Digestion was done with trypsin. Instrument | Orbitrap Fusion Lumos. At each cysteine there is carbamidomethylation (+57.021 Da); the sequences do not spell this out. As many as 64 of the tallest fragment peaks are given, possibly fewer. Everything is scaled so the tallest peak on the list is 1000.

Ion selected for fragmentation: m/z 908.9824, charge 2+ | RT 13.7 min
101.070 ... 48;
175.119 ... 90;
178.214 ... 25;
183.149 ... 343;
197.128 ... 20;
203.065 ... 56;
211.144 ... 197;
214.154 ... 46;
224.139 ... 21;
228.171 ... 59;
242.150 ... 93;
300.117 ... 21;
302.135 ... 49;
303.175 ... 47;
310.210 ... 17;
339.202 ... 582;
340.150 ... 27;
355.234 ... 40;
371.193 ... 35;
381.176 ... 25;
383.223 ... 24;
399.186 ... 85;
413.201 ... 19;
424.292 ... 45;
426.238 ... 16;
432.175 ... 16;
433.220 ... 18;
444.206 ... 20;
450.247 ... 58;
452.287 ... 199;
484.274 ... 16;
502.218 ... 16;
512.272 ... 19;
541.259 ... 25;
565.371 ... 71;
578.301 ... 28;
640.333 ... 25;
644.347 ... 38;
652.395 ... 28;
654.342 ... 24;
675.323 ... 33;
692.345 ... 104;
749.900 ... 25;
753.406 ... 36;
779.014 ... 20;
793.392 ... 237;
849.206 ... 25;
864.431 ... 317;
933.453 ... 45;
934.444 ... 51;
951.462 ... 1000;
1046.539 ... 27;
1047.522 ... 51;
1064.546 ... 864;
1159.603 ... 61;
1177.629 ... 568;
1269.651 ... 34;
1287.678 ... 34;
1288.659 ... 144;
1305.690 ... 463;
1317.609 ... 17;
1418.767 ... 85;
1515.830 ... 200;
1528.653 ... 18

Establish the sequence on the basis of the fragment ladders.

Precursor m/z 908.9824, charge 2+, neutral mass 1815.950 Da.

y ions: C-terminus first, starting mass water plus a proton (19.018):
y1 175.119: +156.101 = R
y2 303.175: +128.056 = Q
y3 450.247: +147.072 = F
y4 578.301: +128.054 = Q
y5 692.345: +114.044 = N
y6 793.392: +101.047 = T
y7 864.431: +71.039 = A
y8 951.462: +87.031 = S
y9 1064.546: +113.084 = L/I
y10 1177.629: +113.083 = L/I
y11 1305.690: +128.061 = Q
y12 1418.767: +113.077 = L/I
y13 1515.830: +97.063 = P
Delta mass, final y ion to intact peptide (MH+): 301.13 = a gap (residues unknown)

b ladder, read from the N-terminal end, beginning with a proton (1.007):
b2 203.065: +202.058 = a gap that may be A + M, or D + S (this step gives no order)
b3 302.135: +99.070 = V
b4 399.186: +97.051 = P
b5 512.272: +113.086 = L/I
b6 640.333: +128.061 = Q
b7 753.406: +113.073 = L/I

Partial sequence: <gap 202.058>VPLQLLSATNQFQR. Mass does not tell L from I, so L stands for either.

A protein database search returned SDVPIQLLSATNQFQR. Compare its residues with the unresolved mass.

The gap of 202.058 is SD, calculated 202.059.
Its calculated mass is 1815.948 Da, and the precursor gives 1815.950.

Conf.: 0.99
Annotated peaks: Q immonium 101.070, y1 175.119, PI-CO internal 183.149, VP internal 197.128, b2 203.065, PI internal 211.144, IQ-CO internal 214.154, IQ internal 242.150, b3 302.135, y2 303.175, VPI internal 310.210, PIQ internal 339.202, IQL internal 355.234, a4 371.193, b4-H2O 381.176, b4 399.186, y3-NH3 433.220, y3 450.247, PIQL internal 452.287, a5 484.274, b5 512.272, PIQLL internal 565.371, y4 578.301, b6 640.333, y11-H2O^2+ 644.347, y5-NH3 675.323, y5 692.345, y13-NH3^2+ 749.900, b7 753.406, y6 793.392, y7 864.431, y8-H2O 933.453, y8-NH3 934.444, y8 951.462, y9-H2O 1046.539, y9-NH3 1047.522, y9 1064.546, y10-H2O 1159.603, y10 1177.629, y11-H2O 1287.678, y11-NH3 1288.659, y11 1305.690, y12 1418.767, y13 1515.830